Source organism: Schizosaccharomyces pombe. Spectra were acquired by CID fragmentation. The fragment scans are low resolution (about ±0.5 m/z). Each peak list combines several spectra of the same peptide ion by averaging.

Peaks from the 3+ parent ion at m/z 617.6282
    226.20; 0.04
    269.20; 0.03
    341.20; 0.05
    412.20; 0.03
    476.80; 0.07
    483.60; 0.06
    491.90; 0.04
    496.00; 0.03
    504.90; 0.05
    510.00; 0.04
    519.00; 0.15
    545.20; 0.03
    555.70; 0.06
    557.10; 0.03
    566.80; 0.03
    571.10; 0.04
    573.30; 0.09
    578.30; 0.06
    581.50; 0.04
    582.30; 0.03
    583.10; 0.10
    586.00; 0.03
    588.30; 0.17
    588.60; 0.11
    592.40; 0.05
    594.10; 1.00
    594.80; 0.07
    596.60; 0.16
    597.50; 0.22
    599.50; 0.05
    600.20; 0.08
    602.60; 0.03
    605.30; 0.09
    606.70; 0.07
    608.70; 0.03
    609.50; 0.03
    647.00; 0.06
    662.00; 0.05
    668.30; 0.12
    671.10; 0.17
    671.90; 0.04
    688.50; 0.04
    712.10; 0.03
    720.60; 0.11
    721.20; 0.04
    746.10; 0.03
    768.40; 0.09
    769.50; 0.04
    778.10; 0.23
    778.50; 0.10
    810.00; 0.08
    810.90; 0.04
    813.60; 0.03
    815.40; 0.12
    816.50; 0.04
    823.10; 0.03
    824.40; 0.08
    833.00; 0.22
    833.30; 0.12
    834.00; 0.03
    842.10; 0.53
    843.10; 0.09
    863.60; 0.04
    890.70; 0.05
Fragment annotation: 594.10 y(17)³⁺, 842.10 y(16)²⁺, 778.10 y(14)²⁺, 833.00 y(16)-H2O²⁺, 597.50 y(5), 671.10 y(12)²⁺, 519.00 b(11)²⁺ or y(14)³⁺, 668.30 y(6), 815.40 y(7), 720.60 y(13)²⁺, 605.30 y(11)-H2O²⁺, 592.40 b(12)²⁺, 816.50 y(7)+i, 226.20 b(3), 813.60 y(15)²⁺, 412.20 b(5)
Peptide matches:
1. APGADVLSTSHFATSM(+15.99)SR: 99%
Mods: oxidation on M16
Chemical formula: C77H123N23O28S
Share of listed intensity explained: 53%
Cleavages seen: 9 of 17
Organism: Schizosaccharomyces pombe